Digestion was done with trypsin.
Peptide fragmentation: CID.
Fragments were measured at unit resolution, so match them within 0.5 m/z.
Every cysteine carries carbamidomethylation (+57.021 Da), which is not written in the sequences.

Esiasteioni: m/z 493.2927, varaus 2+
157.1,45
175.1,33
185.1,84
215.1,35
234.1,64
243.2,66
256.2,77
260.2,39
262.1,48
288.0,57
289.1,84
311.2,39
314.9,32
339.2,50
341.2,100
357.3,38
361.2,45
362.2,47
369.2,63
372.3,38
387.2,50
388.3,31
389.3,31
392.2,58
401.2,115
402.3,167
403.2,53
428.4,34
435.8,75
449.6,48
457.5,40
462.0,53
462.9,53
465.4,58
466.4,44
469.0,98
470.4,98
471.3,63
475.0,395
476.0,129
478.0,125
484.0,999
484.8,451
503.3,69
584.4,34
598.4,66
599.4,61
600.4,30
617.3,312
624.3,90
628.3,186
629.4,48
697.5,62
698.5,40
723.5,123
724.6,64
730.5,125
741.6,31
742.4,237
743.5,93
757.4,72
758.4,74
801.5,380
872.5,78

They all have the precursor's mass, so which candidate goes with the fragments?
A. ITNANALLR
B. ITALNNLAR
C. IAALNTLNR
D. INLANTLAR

Candidate C: IAALNTLNR. Compare the matched b and y ions: 6 for A, 3 for B, 14 for C and 5 for D.

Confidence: high, 99%
Interpreted peaks:
175.1  y1+
289.1  y2+
402.3  y3+
503.3  y4+
617.3  y5+
730.5  y6+
801.5  y7+
401.2  y7++
872.5  y8+
185.1  b2+
256.2  b3+
369.2  b4+
584.4  b6+
697.5  b7+
341.2  a4+
484.0  parent-H2O++
403.2  y3+ 13C